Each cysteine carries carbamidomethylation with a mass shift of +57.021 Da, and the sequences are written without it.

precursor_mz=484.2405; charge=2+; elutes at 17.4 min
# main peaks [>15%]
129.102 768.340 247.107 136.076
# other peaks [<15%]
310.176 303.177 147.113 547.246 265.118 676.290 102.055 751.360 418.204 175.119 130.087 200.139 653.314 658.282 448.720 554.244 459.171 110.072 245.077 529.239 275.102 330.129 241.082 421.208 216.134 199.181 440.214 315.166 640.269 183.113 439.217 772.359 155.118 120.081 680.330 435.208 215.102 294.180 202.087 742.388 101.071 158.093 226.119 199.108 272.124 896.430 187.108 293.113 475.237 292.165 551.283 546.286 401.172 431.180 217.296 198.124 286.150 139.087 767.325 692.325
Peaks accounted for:
- 129.10: y1-18
- 768.34: y6
- 136.08: imm Y
- 310.18: y2
- 147.11: y1
- 102.06: imm E
- 130.09: y1-17
- 200.14: b2
- 653.31: y5
- 448.72: y7(2+)
- 554.24: y4
- 459.17: internal DVDE
- 330.13: internal DVD
- 421.21: y3-18
- 315.17: b3
- 183.11: b2-17
- 439.22: y3
- 199.11: b4-17(2+)
- 896.43: y7
- 475.24: precursor-18(2+)
- 292.17: y2-18
Sequences that fit:
1) AKDVDEYK: 0.99
Calculated monoisotopic mass: 966.4658 Da
Intensity explained: 58%
Backbone bonds with an ion: 7 of 7
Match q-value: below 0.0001
From protein: PH and SEC7 domain-containing protein 3 (PSD3, Q9NYI0)
Position in protein: 961-968
Precursor neutral mass: 966.466 Da
Order taken from the database: none
Probable second peptide in the scan: EYEEDGAR [z=2] - y1 175.12, b2 293.11, y3 303.18, y4 418.20, y5 547.25, y6 676.29

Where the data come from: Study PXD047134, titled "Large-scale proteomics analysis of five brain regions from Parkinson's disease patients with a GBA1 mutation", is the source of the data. The sample was taken from Homo sapiens. Experimental condition: material: brain tissue; clinical group: idiopathic Parkinson's disease. Proteolysis was carried out with trypsin. Setup: Q Exactive HF, HCD.